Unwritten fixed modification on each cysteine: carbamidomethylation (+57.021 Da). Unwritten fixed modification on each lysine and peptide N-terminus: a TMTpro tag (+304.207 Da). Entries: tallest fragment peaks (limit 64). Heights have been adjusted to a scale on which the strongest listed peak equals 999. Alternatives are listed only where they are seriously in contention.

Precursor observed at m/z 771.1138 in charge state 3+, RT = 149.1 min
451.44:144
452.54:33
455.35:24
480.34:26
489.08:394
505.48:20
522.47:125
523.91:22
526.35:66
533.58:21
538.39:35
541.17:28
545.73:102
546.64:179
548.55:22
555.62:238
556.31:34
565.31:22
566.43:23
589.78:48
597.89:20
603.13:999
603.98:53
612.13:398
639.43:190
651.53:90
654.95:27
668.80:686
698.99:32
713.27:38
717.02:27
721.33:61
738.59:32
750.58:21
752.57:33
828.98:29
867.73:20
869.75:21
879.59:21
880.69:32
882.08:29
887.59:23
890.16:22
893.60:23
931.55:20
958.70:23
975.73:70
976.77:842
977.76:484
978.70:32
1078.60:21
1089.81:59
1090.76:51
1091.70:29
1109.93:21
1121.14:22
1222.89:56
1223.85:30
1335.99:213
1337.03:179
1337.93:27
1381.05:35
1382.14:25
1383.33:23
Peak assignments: y(1) at 451.44, y(1) iso1 at 452.54, y(6)++ at 489.08, y(2)-NH3 at 505.48, y(2) at 522.47, y(7)++ at 545.73, b(7)-H2O++ at 546.64, b(7)++ at 555.62, b(8)-H2O++ at 603.13, b(8)++ at 612.13, y(3) at 651.53, b(9)++ at 668.80, y(5) at 879.59, b(5) at 880.69, y(6)-H2O at 958.70, y(6) at 976.77, y(6) iso1 at 977.76, y(7) at 1089.81, y(7) iso1 at 1090.76, b(8) at 1222.89, b(8) iso1 at 1223.85, b(9) at 1335.99, b(9) iso1 at 1337.03
Peptide call: LIM[+15.9949]AMQTLIPIDEAK 50%; else LIMAM[+15.9949]QTLIPIDEAK 50%
The peaks do not settle the modification site.
Taxon: Homo sapiens

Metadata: Sample species: Homo sapiens. Proteome integral solubility alteration (PISA) thermal stability assays were used to find proteins whose thermostability changes with calcium, across human cell lysate, yeast lysate and mouse mitochondria. In these runs, HEK293T lysates treated with EGTA, calcium, magnesium or calcium plus magnesium were heated over a 42-62 °C gradient, and the soluble fractions were TMTpro-multiplexed and fractionated. HEK293T lysate mixed with EGTA, CaCl2, MgCl2 or both, heated 42-62 °C, soluble fraction collected; reduced, alkylated, SP3 cleanup, LysC/trypsin digestion, TMTpro labelling, fractionation; Orbitrap Eclipse LC-MS/MS. Sample conditions: strain: HEK293T; material: cell lysate, soluble fraction after heating; treatment: thermal gradient 42-62 °C (PISA). The digestion used trypsin. The instrument was Orbitrap Eclipse, and the fragmentation method was CID. MS2 resolution: low (0.5 m/z tolerance).